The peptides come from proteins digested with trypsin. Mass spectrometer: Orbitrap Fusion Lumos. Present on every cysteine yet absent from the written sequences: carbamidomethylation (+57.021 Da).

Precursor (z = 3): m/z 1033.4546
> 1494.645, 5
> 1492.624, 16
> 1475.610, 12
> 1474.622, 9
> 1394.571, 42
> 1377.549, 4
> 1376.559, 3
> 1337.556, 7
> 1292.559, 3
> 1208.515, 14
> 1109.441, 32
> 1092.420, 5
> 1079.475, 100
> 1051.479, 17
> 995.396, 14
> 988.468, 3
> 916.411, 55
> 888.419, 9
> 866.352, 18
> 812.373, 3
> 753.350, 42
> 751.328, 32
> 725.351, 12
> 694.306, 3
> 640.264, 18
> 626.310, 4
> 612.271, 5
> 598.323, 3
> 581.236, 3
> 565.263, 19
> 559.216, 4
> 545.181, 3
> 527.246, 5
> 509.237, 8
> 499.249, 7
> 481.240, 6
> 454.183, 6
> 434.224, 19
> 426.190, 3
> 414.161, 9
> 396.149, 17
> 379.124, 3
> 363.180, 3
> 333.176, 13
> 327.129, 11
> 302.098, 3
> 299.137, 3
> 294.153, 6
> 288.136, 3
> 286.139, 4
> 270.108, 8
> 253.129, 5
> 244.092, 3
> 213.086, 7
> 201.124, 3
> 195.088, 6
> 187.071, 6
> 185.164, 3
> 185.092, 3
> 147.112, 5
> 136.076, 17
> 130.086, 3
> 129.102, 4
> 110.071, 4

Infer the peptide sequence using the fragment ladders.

Neutral mass 3097.342 Da (precursor m/z 1033.4546, 3+).

With water plus a proton (19.018) as the starting point, the y ladder from the C-terminus reads:
y1 147.112: +128.094 = K
y? 333.176: +186.064 = a gap that fits W, or A + D, or E + G (order open)
y? 434.224: +101.048 = T
y? 565.263: +131.039 = M
y? 694.306: +129.043 = E
y? 751.328: +57.022 = G
y? 866.352: +115.024 = D
y? 995.396: +129.044 = E
y? 1109.441: +114.045 = N
y? 1208.515: +99.074 = V
y? 1337.556: +129.041 = E
y? 1394.571: +57.015 = G
The last y ion falls 1703.78 short of MH+, which corresponds to a gap, not read here

b ions read from the N-terminal end; the starting point is a proton (1.007):
b2 195.088: +194.081 = a gap that fits G + H (order open)
b3 294.153: +99.065 = V
b4 454.183: +160.030 = C(+57.02)
b5 640.264: +186.081 = W
b6 753.350: +113.086 = L/I
b7 916.411: +163.061 = Y
b8 1079.475: +163.064 = Y
b? 1492.624: +413.149 = a gap, not read here

Joining the ladders at b 1492.624 and y 1394.571: 212.16 = a gap that fits L/I + V (order open)

Together the steps give (194.081 Da)VCWLYY(413.149 Da)(212.16 Da)GEVNEDGEMT(186.064 Da)K, with each open stretch written as its mass. Leu and Ile weigh the same, so both are written L.

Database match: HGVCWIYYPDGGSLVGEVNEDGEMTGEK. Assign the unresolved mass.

194.081: HG, 194.080 by calculation
413.149: PDGGS, 413.155 by calculation
212.16: LV, 212.152 by calculation
186.064: GE, 186.064 by calculation
Its calculated mass is 3097.343 Da, and the precursor gives 3097.342.

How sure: confident, 99%
Fragment matches: immonium H (110.071) | y1-H2O (129.102) | y1-NH3 (130.086) | immonium Y (136.076) | y1 (147.112) | internal PD-CO (185.092) | internal GE (187.071) | b2 (195.088) | internal SL (201.124) | internal PD (213.086) | internal NE (244.092) | internal PDG (270.108) | internal VGE (286.139) | b3 (294.153) | internal EDG (302.098) | internal PDGG (327.129) | y3 (333.176) | internal PDGGS (414.161) | a4 (426.190) | y4 (434.224) | b4 (454.183) | internal PDGGSL (527.246) | y5 (565.263) | a5 (612.271) | b5 (640.264) | y6 (694.306) | a6 (725.351) | y7 (751.328) | b6 (753.350) | y8 (866.352) | a7 (888.419) | b7 (916.411) | y9 (995.396) | a8 (1051.479) | b8 (1079.475) | y10-NH3 (1092.420) | y10 (1109.441) | y11 (1208.515) | y12 (1337.556) | y13-H2O (1376.559) | y13-NH3 (1377.549) | y13 (1394.571) | b13-H2O (1474.622) | b13 (1492.624)